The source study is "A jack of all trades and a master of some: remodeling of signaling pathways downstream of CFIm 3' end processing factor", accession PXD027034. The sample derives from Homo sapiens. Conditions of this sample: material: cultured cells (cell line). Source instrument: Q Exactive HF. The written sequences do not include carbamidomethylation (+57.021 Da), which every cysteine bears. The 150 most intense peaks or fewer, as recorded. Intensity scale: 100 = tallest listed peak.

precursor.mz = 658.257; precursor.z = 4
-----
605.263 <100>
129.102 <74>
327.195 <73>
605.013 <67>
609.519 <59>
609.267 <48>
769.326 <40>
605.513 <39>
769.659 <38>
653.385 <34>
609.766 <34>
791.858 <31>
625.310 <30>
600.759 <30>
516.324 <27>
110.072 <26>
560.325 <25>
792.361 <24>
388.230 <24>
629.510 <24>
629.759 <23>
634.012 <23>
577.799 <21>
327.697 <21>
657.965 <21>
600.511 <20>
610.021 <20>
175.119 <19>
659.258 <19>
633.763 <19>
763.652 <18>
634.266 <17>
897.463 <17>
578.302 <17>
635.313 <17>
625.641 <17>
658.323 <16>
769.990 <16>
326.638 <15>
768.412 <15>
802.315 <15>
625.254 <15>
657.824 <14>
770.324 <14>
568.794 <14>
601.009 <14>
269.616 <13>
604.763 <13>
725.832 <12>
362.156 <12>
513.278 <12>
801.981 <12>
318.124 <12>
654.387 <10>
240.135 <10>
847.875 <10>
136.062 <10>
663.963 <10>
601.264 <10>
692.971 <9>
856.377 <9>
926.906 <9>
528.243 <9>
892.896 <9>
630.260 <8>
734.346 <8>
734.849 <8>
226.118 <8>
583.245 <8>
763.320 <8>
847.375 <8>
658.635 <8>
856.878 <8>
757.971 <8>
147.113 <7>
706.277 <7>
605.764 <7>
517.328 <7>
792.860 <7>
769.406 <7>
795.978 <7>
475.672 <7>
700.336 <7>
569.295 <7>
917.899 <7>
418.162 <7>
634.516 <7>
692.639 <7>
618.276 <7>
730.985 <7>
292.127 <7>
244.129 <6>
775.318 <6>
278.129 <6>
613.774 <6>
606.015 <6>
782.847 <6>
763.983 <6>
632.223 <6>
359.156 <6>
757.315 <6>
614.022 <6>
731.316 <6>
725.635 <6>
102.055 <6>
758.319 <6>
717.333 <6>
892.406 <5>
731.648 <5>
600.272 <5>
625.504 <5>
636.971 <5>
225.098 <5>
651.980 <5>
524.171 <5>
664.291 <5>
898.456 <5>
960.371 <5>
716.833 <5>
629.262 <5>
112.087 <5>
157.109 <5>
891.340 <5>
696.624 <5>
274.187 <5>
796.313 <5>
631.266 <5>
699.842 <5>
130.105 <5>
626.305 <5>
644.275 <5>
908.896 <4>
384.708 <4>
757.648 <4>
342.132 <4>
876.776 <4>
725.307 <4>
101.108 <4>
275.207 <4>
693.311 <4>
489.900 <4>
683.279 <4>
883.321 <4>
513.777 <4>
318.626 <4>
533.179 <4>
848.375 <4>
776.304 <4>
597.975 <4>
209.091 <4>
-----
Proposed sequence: KDDSHS[Phospho]AEDS[Phospho]EDEKEDHKNVR (95%); or KDDS[Phospho]HSAEDS[Phospho]EDEKEDHKNVR (5%)
The doubt is over which residue is modified.
Modified residues: phosphorylation on S6 and phosphorylation on S10
Formula: C97H154N32O50P2
Calculated mass: 2628.9967 Da
Share of listed intensity explained: 34%
Protein: Nuclear ubiquitous casein and cyclin-dependent kinase substrate 1 (NUCKS1, Q9H1E3)
Residues: 70-90
Stretches of unproven order: K1-D2, S4-H5, S6-E8
Matched peaks under the best match: 101.108 -> a1, 102.055 -> imm(E), 110.072 -> imm(H), 112.087 -> imm(R-NH3), 157.109 -> y1-H2O, 175.119 -> y1, 226.118 -> b2-H2O, 244.129 -> b2, 274.187 -> y2, 292.127 -> b5²⁺, 326.638 -> b6-H3PO4²⁺, 327.195 -> y5²⁺, 327.697 -> y5²⁺+i, 342.132 -> b3-NH3, 359.156 -> b3, 362.156 -> b7-H3PO4²⁺, 384.708 -> y6²⁺, 388.230 -> y3, 475.672 -> b8²⁺, 513.278 -> y8²⁺, 513.777 -> y8²⁺+i, 516.324 -> y4, 517.328 -> y4+i, 524.171 -> b9-H2O²⁺, 533.179 -> b9²⁺, 568.794 -> y9-H2O²⁺, 569.295 -> y9-H2O²⁺+i, 577.799 -> y9²⁺, 578.302 -> y9²⁺+i, 583.245 -> b5, 626.305 -> y10-H2O²⁺, 633.763 -> parent-H3PO4⁴⁺, 634.012 -> parent-H3PO4⁴⁺+i, 634.266 -> parent-H3PO4⁴⁺+2i, 634.516 -> parent-H3PO4⁴⁺+3i, 635.313 -> y10²⁺, 653.385 -> y5, 654.387 -> y5+i, 699.842 -> y11²⁺, 700.336 -> y11²⁺+i, 734.346 -> y12-H3PO4²⁺, 734.849 -> y12-H3PO4²⁺+i, 768.412 -> y6, 769.406 -> y6+i, 791.858 -> y13-H3PO4²⁺, 792.361 -> y13-H3PO4²⁺+i, 792.860 -> y13-H3PO4²⁺+2i, 856.377 -> y14-H3PO4²⁺, 856.878 -> y14-H3PO4²⁺+i, 897.463 -> y7, 898.456 -> y7+i